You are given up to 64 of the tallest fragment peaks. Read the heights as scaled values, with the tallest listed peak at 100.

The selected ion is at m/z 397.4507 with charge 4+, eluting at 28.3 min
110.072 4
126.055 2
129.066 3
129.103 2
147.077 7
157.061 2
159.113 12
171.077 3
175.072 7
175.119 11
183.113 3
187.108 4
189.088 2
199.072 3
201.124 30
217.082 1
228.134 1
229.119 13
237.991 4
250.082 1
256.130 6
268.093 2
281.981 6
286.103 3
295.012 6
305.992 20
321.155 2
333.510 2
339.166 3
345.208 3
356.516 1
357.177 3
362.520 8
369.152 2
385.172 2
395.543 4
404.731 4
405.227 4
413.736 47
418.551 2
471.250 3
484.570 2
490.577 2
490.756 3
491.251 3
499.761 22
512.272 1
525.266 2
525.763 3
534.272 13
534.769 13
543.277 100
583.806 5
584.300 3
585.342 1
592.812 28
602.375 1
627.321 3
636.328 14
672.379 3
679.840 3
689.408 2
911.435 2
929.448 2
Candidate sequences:
  VESSVSGDHSGTLRR	0.90
Elemental formula: C63H107N23O25
Theoretical neutral mass: 1585.7808 Da
Error: -4.5 ppm
Intensity explained: 82%
Neutral mass: 1585.774 Da
Residues whose order the peaks leave open: V1-E2, G11-R14
Peak labels: 110.072 -> H immonium, 147.077 -> int. SS-CO, 157.061 -> int. SS-H2O, 159.113 -> int. SV-CO, 175.072 -> int. SS, 175.119 -> y1, 187.108 -> int. SV, 189.088 -> int. ES-CO, 199.072 -> int. ES-H2O, 201.124 -> a2, 217.082 -> int. ES, 229.119 -> b2, 333.510 -> y9+++, 345.208 -> y6++, 362.520 -> y10+++, 385.172 -> b4-H2O, 395.543 -> y11+++, 404.731 -> y7-H2O++, 405.227 -> y7-NH3++, 413.736 -> y7++, 471.250 -> y8++, 490.756 -> y9-H2O++, 491.251 -> y9-NH3++, 499.761 -> y9++, 534.272 -> y10-H2O++, 534.769 -> y10-NH3++, 543.277 -> y10++, 583.806 -> y11-H2O++, 584.300 -> y11-NH3++, 585.342 -> y5-NH3, 592.812 -> y11++, 602.375 -> y5, 627.321 -> y12-H2O++, 636.328 -> y12++, 672.379 -> y6-NH3, 679.840 -> y13++, 689.408 -> y6

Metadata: The origin of the sample is Homo sapiens. Fragmentation mode: HCD.